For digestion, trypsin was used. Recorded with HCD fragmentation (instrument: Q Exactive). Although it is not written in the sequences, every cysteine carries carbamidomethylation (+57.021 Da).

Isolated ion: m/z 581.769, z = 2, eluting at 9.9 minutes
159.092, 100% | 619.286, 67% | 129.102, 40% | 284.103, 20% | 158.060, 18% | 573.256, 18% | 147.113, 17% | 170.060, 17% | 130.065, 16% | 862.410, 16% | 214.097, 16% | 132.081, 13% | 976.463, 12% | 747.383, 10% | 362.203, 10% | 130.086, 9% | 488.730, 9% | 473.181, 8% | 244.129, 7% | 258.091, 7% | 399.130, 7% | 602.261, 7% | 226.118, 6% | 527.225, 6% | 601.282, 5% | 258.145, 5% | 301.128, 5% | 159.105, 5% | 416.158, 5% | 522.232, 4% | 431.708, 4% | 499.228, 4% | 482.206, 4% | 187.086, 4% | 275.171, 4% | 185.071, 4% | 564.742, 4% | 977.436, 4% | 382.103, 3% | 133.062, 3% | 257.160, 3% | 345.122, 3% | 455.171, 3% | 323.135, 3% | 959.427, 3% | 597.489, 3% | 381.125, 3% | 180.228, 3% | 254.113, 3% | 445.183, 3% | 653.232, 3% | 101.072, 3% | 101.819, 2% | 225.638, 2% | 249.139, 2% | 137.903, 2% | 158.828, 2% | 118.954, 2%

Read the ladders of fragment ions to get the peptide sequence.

Precursor m/z 581.769, charge 2+, neutral mass 1161.523 Da.

The y-ion series, read from the C-terminus, with a start of 19.018 (water plus a proton):
y1 147.113: +128.095 = K
y2 275.171: +128.058 = Q
y3 362.203: +87.032 = S
y4 522.232: +160.029 = C(+57.02)
y5 619.286: +97.054 = P
y6 747.383: +128.097 = K
y7 862.410: +115.027 = D
y8 976.463: +114.053 = N
Delta (MH+ - last y): 186.07 = W

b ions: N-terminus first, starting mass one proton (1.007):
b2 301.128: +300.121 = possibly H + Y, or N + W
b3 416.158: +115.030 = D

We match the spectrum to WNDKPCSQK, calculated mass 1161.524 Da.

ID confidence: confident
Fragment ions: y1 147.11 | y2 275.17 | y3 362.20 | y4 522.23 | y5 619.29 | y6 747.38 | y7 862.41 | y7(2+) 431.71 | y8 976.46 | y8(2+) 488.73 | b2 301.13 | b3 416.16 | y1-H2O 129.10 | y1-NH3 130.09 | y2-H2O 257.16 | y2-NH3 258.15 | y5-H2O 601.28 | y5-NH3 602.26 | y8-NH3 959.43 | b2-NH3 284.10 | b3-NH3 399.13 | b4-NH3 527.23 | prec-NH3(2+) 573.26 | int(DK) 244.13 | int(PC) 258.09 | int(PCS) 345.12 | int(PCSQ) 473.18 | Imm-Q 101.07 | Imm-W 159.09